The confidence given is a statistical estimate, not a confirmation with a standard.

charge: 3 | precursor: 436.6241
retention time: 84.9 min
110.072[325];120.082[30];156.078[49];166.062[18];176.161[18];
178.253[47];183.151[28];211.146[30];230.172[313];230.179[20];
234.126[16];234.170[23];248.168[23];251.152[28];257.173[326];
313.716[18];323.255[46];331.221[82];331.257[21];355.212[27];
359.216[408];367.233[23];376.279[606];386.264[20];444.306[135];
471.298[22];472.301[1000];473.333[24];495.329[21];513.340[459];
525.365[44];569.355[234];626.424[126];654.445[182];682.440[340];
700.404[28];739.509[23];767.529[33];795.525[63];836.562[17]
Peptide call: (+229.16)-ELPLLHK(+229.16) (very high, 99%)
Modified residues: a TMT 6/10/11-plex tag on the N-terminus and a TMT 6/10/11-plex tag on K7
Formula: C56[13C]8H108N12[15N]2O14
Matched intensity: 91%
Backbone bonds with an ion: 6 of 6
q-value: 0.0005
Source protein: DEAD/DEAH box helicase domain protein (Dhaf_2927, B8FYM7)
Residues: 356-362
Neutral mass: 1306.850 Da
Order taken from the database: none
Assignments: 110.072 -> Imm-H; 183.151 -> int LP-CO; 211.146 -> int LP; 230.172 -> whole tag; 251.152 -> int LH; 257.173 -> y2 2+; 313.716 -> y3 2+; 331.221 -> a1; 359.216 -> b1; 376.279 -> y1; 444.306 -> a2; 472.301 -> b2; 495.329 -> y2-H2O; 513.340 -> y2; 569.355 -> b3; 626.424 -> y3; 654.445 -> a4; 682.440 -> b4; 739.509 -> y4; 767.529 -> a5; 795.525 -> b5; 836.562 -> y5

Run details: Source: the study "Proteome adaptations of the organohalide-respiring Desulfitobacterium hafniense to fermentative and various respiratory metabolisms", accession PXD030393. Source species: Desulfitobacterium hafniense DCB-2. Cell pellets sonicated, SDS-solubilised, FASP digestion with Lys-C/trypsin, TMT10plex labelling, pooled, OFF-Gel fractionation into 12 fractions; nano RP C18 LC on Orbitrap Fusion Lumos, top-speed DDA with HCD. Sample details: strain: DCB-2; material: cells; extract: OFF-Gel peptide fraction; fraction: 09. Digested with trypsin. MS instrument: Orbitrap Fusion Lumos | fragmentation: HCD.